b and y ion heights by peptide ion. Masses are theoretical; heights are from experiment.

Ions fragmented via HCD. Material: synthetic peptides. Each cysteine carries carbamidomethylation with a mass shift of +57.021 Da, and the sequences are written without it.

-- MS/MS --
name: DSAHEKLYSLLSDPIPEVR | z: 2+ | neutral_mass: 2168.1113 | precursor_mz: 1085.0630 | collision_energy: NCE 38
175.119 : 79 y1
274.187 : 149 y2
403.230 : 4 y3
411.162 : 245 b4
500.283 : 130 y4
540.205 : 226 b5
668.300 : 83 b6
710.420 : 999 y6
781.384 : 72 b7
825.446 : 22 y7
912.479 : 42 y8
944.447 : 40 b8
948.515 : 5 y16²⁺
1025.563 : 51 y9
1031.479 : 17 b9
1138.647 : 44 y10
1144.563 : 23 b10
1225.679 : 106 y11
1257.647 : 7 b11
1344.679 : 7 b12
1388.742 : 133 y12
1459.706 : 18 b13
1501.826 : 79 y13
1629.921 : 39 y14
1758.964 : 8 y15

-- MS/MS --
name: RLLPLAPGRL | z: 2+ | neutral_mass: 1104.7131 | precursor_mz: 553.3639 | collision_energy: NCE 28
132.102 : 46 y1
270.192 : 63 b2
362.229 : 96 y7²⁺
383.277 : 183 b3
442.277 : 99 y4
487.817 : 703 b9²⁺
513.314 : 60 y5
593.413 : 154 b5
626.398 : 24 y6
664.450 : 999 b6
723.451 : 421 y7
818.525 : 59 b8
836.535 : 178 y8
949.619 : 360 y9

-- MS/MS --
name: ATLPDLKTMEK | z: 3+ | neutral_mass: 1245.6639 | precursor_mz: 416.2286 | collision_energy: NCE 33
147.113 : 291 y1
173.092 : 225 b2
276.155 : 115 y2
318.673 : 13 y5²⁺
375.215 : 107 y6²⁺
407.196 : 111 y3
432.728 : 91 y7²⁺
481.255 : 999 y8²⁺
508.244 : 457 y4
537.797 : 43 y9²⁺
636.339 : 283 y5
749.423 : 403 y6
864.450 : 455 y7
961.502 : 382 y8

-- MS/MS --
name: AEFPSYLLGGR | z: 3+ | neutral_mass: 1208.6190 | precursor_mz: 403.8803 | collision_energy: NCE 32
175.119 : 747 y1
201.087 : 282 b2
201.627 : 64 y4²⁺
232.140 : 82 y2
289.162 : 988 y3
348.155 : 91 b3
402.246 : 999 y4
515.330 : 214 y5
765.425 : 60 y7

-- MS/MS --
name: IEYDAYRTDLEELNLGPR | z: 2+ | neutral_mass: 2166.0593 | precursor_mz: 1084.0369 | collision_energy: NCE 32
243.134 : 142 b2
329.193 : 155 y3
592.261 : 43 b5
669.404 : 219 y6
798.447 : 225 y7
823.928 : 999 y14²⁺
927.489 : 130 y8
962.974 : 354 y16²⁺
1040.573 : 476 y9
1127.500 : 353 b9
1155.600 : 116 y10
1256.648 : 132 y11
1369.627 : 56 b11
1498.670 : 127 b12

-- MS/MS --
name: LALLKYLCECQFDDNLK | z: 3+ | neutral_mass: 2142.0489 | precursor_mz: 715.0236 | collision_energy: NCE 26
147.113 : 125 y1
185.128 : 619 b2
260.197 : 58 y2
298.213 : 301 b3
374.240 : 90 y3
411.297 : 80 b4
489.267 : 99 y4
520.229 : 163 y8²⁺
539.392 : 21 b5
552.810 : 30 b9²⁺
584.751 : 25 y9²⁺
604.294 : 298 y5
632.825 : 32 b10²⁺
664.766 : 207 y10²⁺
702.455 : 92 b6
751.362 : 605 y6
770.389 : 27 b12²⁺
802.840 : 30 y12²⁺
815.539 : 232 b7
866.887 : 428 y13²⁺
879.421 : 306 y7
885.415 : 33 b14²⁺
923.429 : 482 y14²⁺
942.437 : 31 b15²⁺
975.570 : 96 b8
979.971 : 999 y15²⁺
1015.490 : 381 y16²⁺
1039.451 : 205 y8
1104.612 : 120 b9
1168.494 : 103 y9
1264.643 : 25 b10
1328.525 : 67 y10
1604.672 : 28 y12

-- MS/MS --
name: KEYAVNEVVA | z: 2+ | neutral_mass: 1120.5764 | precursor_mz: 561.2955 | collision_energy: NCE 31
189.123 : 643 y2
417.703 : 134 b7²⁺
421.208 : 64 b3
492.245 : 134 b4
591.314 : 298 b5
705.357 : 304 b6
834.399 : 999 b7
933.468 : 704 b8

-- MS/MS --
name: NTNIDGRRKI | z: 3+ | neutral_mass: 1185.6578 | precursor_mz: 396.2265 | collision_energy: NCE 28
216.098 : 105 b2
315.214 : 764 y5²⁺
372.727 : 861 y6²⁺
429.269 : 465 y7²⁺
486.291 : 999 y8²⁺
536.815 : 684 y9²⁺

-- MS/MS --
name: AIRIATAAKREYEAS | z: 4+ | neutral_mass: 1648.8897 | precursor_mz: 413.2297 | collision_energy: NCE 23
106.050 : 401 y1
177.087 : 72 y2
185.128 : 46 b2
227.660 : 21 b4²⁺
263.179 : 51 b5²⁺
313.703 : 45 b6²⁺
341.230 : 68 b3
342.173 : 14 y9³⁺
349.221 : 29 b7²⁺
375.856 : 10 y10³⁺
384.740 : 93 b8²⁺
448.930 : 31 b12³⁺
454.314 : 81 b4
477.238 : 52 y8²⁺
489.263 : 380 y13³⁺
491.944 : 419 b13³⁺
512.757 : 135 y9²⁺
515.623 : 999 b14³⁺
526.958 : 293 y14³⁺
563.280 : 382 y10²⁺
591.359 : 12 b11²⁺
598.799 : 65 y11²⁺
626.398 : 59 b6
672.891 : 18 b12²⁺
737.412 : 79 b13²⁺
768.473 : 13 b8

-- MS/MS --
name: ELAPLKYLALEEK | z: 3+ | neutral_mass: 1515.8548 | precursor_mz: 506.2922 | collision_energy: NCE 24
147.113 : 39 y1
243.134 : 121 b2
259.645 : 45 y4²⁺
276.155 : 97 y2
295.163 : 56 y5²⁺
314.171 : 34 b3
351.705 : 39 y6²⁺
405.198 : 94 y3
497.284 : 78 y8²⁺
518.282 : 305 y4
553.826 : 101 y9²⁺
589.319 : 590 y5
602.353 : 999 y10²⁺
637.871 : 666 y11²⁺
694.413 : 34 y12²⁺
702.403 : 132 y6
815.466 : 23 b7
865.467 : 97 y7
928.550 : 11 b8
993.562 : 42 y8
999.587 : 16 b9
1106.646 : 21 y9

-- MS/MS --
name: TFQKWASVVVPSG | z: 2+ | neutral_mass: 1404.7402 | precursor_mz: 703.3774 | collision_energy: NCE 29
163.071 : 28 y2
249.123 : 19 b2
260.124 : 999 y3
359.193 : 74 y4
377.182 : 16 b3
458.261 : 4 y5
474.751 : 21 b8²⁺
505.277 : 15 b4
515.290 : 11 y10²⁺
524.285 : 17 b9²⁺
691.356 : 28 b5
762.393 : 43 b6
849.425 : 23 b7
948.494 : 92 b8
1047.562 : 101 b9
1146.631 : 138 b10

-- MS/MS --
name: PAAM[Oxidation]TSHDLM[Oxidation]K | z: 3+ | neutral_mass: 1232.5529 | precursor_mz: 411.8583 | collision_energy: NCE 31
147.113 : 441 y1
169.097 : 696 b2
240.134 : 235 b3
294.148 : 252 y2
330.163 : 222 y5²⁺
356.658 : 93 b7²⁺
373.679 : 87 y6²⁺
387.170 : 134 b4
407.232 : 243 y3
414.171 : 999 b8²⁺
424.203 : 194 y7²⁺
470.713 : 262 b9²⁺
488.217 : 89 b5
497.720 : 386 y8²⁺
522.259 : 426 y4
533.239 : 522 y9²⁺
568.757 : 779 y10²⁺
659.318 : 295 y5
746.350 : 233 y6
827.335 : 70 b8
847.398 : 291 y7
994.433 : 66 y8

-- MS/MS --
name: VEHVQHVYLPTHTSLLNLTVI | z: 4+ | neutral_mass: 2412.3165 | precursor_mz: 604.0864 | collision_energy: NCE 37
132.102 : 999 y1
229.118 : 203 b2
231.170 : 607 y2
365.685 : 411 b6²⁺
366.177 : 648 b3
415.219 : 579 b7²⁺
465.246 : 291 b4
514.600 : 437 b13³⁺
543.611 : 366 b14³⁺
553.293 : 252 b9²⁺
593.304 : 356 b5
730.363 : 773 b6
829.432 : 459 b7
871.455 : 326 b15²⁺
992.495 : 500 b8
1105.579 : 544 b9